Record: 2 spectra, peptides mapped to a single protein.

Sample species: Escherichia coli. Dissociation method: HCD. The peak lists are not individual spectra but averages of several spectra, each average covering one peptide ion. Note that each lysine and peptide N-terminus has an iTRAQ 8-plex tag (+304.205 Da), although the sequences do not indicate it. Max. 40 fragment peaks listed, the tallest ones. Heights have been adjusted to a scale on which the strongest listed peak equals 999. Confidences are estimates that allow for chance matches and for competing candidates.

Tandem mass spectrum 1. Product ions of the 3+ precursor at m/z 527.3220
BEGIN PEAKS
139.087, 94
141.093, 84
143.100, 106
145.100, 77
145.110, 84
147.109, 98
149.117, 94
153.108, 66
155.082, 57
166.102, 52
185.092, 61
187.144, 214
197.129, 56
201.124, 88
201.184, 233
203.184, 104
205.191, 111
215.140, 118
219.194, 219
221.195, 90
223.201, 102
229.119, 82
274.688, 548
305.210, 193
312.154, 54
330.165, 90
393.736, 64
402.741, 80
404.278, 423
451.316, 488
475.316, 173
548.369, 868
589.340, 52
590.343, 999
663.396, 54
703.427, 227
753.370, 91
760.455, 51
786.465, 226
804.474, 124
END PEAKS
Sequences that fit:
1. VADITLDPK (near certain, 99%)
Fragment annotation: 187.144 IT-CO internal, 197.129 IT-H2O internal, 201.124 DI-CO internal, 215.140 IT internal, 229.119 DI internal, 274.688 y_2++, 305.210 tag ion, 312.154 DIT-H2O internal, 330.165 DIT internal, 404.278 b_1, 451.316 y_1, 475.316 b_2, 548.369 y_2, 590.343 b_3, 663.396 y_3, 703.427 b_4, 786.465 b_5-H2O, 804.474 b_5

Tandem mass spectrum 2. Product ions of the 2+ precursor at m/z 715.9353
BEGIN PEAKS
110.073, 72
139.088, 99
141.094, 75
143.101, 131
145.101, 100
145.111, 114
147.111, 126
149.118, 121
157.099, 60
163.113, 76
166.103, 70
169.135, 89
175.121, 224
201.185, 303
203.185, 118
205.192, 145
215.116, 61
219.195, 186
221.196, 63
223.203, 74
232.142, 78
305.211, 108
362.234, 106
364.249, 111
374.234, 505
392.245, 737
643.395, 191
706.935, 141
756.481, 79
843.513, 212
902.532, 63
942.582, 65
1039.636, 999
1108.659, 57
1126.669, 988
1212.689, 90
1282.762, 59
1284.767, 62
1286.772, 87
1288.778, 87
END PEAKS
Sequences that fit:
1. SPVSIGGVVVGR (near certain, 99%)
Fragment annotation: 157.099 GV internal, 175.121 y_1, 215.116 y_2-NH3, 232.142 y_2, 305.211 tag ion, 364.249 a_1, 392.245 b_1, 643.395 y_7, 706.935 precursor-H2O++, 756.481 y_8, 843.513 y_9, 902.532 b_7, 942.582 y_10, 1039.636 y_11

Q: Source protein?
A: Intermembrane phospholipid transport system binding protein MlaD (mlaD, P64604).

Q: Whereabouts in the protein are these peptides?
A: SPVSIGGVVVGR (56-67), VADITLDPK (68-76).

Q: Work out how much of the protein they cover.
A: Out of 183 residues, 21; that is 11%.